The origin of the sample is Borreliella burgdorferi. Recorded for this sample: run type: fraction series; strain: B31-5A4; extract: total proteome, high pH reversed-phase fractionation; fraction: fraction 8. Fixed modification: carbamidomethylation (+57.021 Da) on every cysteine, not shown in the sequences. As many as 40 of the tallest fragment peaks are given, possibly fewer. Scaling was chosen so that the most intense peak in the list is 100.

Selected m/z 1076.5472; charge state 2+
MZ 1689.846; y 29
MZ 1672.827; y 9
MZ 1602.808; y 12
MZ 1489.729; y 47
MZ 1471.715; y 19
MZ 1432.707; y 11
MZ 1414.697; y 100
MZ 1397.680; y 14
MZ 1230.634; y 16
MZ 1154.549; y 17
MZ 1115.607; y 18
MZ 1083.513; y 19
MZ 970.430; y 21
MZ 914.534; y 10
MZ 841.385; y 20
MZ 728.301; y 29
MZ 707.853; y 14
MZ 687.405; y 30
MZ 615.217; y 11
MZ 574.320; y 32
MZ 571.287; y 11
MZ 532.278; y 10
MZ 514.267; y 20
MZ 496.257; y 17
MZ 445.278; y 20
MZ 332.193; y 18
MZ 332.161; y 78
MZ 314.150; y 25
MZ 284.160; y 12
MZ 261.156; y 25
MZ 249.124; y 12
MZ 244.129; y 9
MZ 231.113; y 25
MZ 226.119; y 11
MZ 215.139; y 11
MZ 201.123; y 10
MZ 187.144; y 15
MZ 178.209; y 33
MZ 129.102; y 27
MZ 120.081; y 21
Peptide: FTTISLGW[Oxidation]DSNNIIELANK
Confidence: 0.99
Next best: none
Modifications: oxidation on W8 | Formula: C96H150N24O32 | Theoretical neutral mass: 2151.0848 Da | Error: -2.3 ppm | Matched intensity: 71% | Bonds covered: 13 of 18 | Neutral mass: 2151.080 Da
Fragment matches:
261.16 y2
332.19 y3
445.28 y4
574.32 y5
687.41 y6
914.53 y8
1115.61 y10
1230.63 y11
1432.71 y12
1489.73 y13
1602.81 y14
1689.85 y15
249.12 b2
129.10 y1-H2O
244.13 y2-NH3
1414.70 y12-H2O
707.85 y12-H2O++
1471.72 y13-H2O
1672.83 y15-NH3
231.11 b2-H2O
332.16 b3-H2O
532.28 b5-H2O
187.14 int TI-CO
201.12 int IS
215.14 int TI
120.08 F immonium